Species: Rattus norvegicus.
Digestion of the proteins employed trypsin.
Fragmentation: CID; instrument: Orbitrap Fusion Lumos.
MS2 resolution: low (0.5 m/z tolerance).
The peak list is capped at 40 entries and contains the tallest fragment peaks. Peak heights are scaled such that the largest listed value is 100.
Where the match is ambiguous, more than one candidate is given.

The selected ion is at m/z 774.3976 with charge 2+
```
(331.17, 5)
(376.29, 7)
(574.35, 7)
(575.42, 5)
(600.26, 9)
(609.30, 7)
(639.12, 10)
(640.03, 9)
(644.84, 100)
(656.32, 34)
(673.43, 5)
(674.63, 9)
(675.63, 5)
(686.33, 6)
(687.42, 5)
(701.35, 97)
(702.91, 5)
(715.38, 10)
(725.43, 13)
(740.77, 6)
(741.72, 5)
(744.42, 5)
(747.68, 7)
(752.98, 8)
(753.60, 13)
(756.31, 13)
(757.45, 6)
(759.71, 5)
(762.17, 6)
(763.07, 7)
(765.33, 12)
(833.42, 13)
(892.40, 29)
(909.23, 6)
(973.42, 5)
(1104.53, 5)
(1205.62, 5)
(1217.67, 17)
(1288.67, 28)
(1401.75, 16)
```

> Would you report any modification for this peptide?
Yes. Modification list: a TMT 6/10/11-plex tag on the N-terminus and carbamidomethylation on C5.

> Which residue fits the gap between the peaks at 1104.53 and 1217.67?
The separation is 113.14, consistent with leucine or isoleucine (L/I) at residue mass 113.08.

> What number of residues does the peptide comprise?
Residues: 12.

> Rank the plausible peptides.
(+229.16)-ISDQC(+57.02)PSSLAIQ
Posterior probability: 99%

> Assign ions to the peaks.
y3 +AIQ = 331.17 | y7 = 715.38 | y11 = 1205.62 | b4 = 673.43 | b5 +C(+57.02) = 833.42 | b8 +PSS = 1104.53 | b9 +L = 1217.67 | b10 +A = 1288.67 | b11 +I = 1401.75 | y6-18 = 600.26 | b4-17 = 656.32 | precursor-18^2 = 765.33

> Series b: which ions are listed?
b4, b5, b8, b9, b10 and b11.

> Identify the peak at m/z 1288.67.
The signal at m/z 1288.67 corresponds to b10, namely the first 10 residues (ISDQCPSSLA), charge 1+.

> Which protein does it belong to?
Fructose-bisphosphate aldolase B (Aldob, P00884), residues 154 to 165.